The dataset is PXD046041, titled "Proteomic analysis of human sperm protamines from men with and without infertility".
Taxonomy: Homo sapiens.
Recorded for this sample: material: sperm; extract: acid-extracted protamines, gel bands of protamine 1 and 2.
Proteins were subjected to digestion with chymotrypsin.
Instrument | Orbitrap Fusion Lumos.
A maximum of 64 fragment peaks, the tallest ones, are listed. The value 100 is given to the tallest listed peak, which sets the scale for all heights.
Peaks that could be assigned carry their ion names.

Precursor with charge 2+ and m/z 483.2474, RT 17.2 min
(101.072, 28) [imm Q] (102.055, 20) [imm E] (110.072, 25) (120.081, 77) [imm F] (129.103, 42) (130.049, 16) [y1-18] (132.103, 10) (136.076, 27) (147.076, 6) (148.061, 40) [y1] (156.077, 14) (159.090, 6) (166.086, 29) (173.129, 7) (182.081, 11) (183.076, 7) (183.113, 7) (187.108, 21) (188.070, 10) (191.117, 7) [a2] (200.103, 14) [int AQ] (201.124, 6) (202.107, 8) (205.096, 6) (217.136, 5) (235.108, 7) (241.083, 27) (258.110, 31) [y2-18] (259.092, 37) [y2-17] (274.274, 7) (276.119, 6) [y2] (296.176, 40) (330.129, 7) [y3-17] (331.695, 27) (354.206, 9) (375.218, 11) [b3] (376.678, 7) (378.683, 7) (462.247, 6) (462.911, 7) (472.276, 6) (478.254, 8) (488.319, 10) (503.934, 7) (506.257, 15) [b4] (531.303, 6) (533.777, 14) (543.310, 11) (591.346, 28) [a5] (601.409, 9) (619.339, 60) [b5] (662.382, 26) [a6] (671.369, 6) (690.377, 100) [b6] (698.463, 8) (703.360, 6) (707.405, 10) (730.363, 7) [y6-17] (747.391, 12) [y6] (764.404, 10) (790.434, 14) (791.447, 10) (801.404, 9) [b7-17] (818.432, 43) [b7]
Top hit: FARMLAQE
Probability: 99%
Calculated monoisotopic mass: 964.4800 Da | Error: +0.2 ppm | Cleavages seen: 6 of 7 | Source protein: Calmodulin-like protein 5 (CALML5, Q9NZT1) | Order taken from the database: F1-A2